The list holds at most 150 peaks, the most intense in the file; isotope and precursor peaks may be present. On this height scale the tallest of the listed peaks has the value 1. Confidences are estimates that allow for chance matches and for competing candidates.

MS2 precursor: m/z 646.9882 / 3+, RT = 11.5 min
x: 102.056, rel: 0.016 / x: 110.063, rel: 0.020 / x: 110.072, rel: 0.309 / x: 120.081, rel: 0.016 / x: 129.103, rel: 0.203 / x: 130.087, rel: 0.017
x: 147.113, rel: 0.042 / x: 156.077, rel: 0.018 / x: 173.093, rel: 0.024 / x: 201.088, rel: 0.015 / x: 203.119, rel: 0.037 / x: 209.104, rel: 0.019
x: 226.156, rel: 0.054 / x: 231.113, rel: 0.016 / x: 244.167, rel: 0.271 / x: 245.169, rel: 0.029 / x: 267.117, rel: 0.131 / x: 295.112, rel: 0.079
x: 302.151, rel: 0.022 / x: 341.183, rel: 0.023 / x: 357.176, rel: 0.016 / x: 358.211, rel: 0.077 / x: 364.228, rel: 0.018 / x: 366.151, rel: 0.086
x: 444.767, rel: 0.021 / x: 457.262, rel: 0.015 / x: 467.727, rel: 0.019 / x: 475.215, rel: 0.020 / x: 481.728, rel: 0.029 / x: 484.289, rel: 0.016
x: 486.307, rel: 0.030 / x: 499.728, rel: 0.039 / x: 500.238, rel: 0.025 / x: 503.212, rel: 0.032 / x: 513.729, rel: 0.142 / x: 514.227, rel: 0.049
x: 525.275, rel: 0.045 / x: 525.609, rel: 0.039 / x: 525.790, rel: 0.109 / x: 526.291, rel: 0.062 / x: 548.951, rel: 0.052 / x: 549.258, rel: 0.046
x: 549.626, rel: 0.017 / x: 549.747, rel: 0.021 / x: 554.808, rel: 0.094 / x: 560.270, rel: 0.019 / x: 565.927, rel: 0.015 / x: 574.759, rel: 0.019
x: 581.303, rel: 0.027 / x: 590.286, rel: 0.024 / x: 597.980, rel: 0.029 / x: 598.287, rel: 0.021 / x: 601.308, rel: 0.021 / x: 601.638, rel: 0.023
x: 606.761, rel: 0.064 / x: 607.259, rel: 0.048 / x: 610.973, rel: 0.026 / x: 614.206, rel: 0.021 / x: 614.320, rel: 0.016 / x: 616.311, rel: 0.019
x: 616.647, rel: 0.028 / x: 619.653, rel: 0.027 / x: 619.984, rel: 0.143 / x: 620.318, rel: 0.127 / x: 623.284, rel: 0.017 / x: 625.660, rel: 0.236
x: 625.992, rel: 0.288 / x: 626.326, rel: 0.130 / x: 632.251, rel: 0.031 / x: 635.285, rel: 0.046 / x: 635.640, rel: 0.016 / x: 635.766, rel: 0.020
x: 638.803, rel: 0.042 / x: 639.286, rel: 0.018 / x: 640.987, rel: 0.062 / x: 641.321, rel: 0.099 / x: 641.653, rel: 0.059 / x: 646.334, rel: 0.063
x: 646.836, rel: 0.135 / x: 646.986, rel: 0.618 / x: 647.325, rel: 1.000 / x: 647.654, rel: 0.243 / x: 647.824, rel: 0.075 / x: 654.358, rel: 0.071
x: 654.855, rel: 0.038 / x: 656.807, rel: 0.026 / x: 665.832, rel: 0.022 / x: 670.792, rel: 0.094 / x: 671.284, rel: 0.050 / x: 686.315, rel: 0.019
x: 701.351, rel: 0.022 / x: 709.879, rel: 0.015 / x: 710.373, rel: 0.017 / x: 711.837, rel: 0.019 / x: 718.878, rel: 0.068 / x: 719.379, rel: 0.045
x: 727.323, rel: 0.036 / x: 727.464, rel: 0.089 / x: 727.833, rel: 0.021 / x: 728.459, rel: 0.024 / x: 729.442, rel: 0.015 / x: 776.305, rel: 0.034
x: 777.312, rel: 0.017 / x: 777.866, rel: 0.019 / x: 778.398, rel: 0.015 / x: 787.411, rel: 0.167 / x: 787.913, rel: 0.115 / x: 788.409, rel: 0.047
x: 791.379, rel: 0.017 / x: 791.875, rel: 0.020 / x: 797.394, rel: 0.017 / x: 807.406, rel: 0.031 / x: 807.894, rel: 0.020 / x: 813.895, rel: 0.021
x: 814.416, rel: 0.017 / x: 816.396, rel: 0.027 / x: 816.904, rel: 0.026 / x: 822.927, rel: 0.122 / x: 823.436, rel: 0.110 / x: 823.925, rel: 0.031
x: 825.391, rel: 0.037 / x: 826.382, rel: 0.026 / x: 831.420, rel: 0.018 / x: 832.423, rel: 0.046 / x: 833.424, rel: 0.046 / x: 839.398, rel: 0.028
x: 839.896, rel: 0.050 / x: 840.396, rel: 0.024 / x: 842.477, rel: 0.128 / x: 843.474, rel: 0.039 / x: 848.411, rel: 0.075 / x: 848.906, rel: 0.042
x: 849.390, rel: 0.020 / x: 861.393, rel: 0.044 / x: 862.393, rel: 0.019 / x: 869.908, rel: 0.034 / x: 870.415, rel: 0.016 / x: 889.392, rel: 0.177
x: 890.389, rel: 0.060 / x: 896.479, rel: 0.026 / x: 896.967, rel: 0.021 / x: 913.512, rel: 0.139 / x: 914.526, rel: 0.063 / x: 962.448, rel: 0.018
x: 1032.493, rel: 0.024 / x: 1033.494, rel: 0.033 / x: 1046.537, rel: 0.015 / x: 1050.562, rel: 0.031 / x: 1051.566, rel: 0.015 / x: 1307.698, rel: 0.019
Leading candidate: M(ox)FAHESGIHADGALKNPK (prob. 90%)
Calculated mass: 1937.9418 Da; Precursor mass error: +0.5 ppm; Share of listed intensity explained: 74%; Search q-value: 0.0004; Precursor neutral mass: 1937.943 Da; Cleavage: one end was not made by the enzyme; Residues whose order the peaks leave open: S6-G7, G12-A13
Ions assigned: 147.11 y1 | 244.17 y2 | 358.21 y3 | 486.31 y4 | 364.23 y7^2+ | 842.48 y8 | 913.51 y9 | 457.26 y9^2+ | 1050.56 y10 | 525.79 y10^2+ | 1307.70 y13 | 654.36 y13^2+ | 718.88 y14^2+ | 787.41 y15^2+ | 525.28 y15^3+ | 822.93 y16^2+ | 597.98 y17^3+ | 295.11 b2 | 366.15 b3 | 503.21 b4 | 632.25 b5 | 776.31 b7 | 889.39 b8 | 513.73 b9^2+ | 606.76 b11^2+ | 670.79 b13^2+ | 727.32 b14^2+ | 791.38 b15^2+ | 848.41 b16^2+ | 129.10 y1-18 | 130.09 y1-17 | 226.16 y2-18 | 341.18 y3-17 | 896.48 y9-17 | 709.88 y14-18^2+ | 710.37 y14-17^2+ | 778.40 y15-18^2+ | 814.42 y16-17^2+ | 231.11 b2-64 | 302.15 b3-64 | 825.39 b8-64 | 962.45 b9-64 | 1033.49 b10-64 | 839.40 b16-18^2+ | 839.90 b16-17^2+ | 267.12 a2 | 475.22 a4 | 861.39 a8 | 625.66 prec-64^3+ | 640.99 prec-18^3+ | 641.32 prec-17^3+ | 646.99 prec^3+ | 209.10 internal-AH | 357.18 internal-DGAL | 102.06 Imm-E | 110.07 Imm-H | 120.08 Imm-F | 245.17 y2 13C | 514.23 b9^2+ 13C | 525.61 y15^3+ 13C | 526.29 y10^2+ 13C | 607.26 b11^2+ 13C | 625.99 prec-64^3+ 13C | 626.33 prec-64^3+ 13C2 | 641.65 prec-17^3+ 13C | 647.33 prec^3+ 13C | 647.65 prec^3+ 13C2 | 654.86 y13^2+ 13C | 719.38 y14^2+ 13C | 777.31 b7 13C | 787.91 y15^2+ 13C | 788.41 y15^2+ 13C2 | 791.88 b15^2+ 13C | 840.40 b16-17^2+ 13C | 843.47 y8 13C | 848.91 b16^2+ 13C | 862.39 a8 13C | 890.39 b8 13C | 1051.57 y10 13C

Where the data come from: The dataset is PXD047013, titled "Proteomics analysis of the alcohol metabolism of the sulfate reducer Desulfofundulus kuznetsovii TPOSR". The sample was taken from Desulfofundulus sp. TPOSR. Conditions of this sample: strain: TPOSR (DSM 110707); genome: GCF_011393055.1; material: cells; time: mid-exponential phase. The sample was digested using trypsin. Tandem mass spectra were obtained on Orbitrap Exploris 480 by means of HCD fragmentation.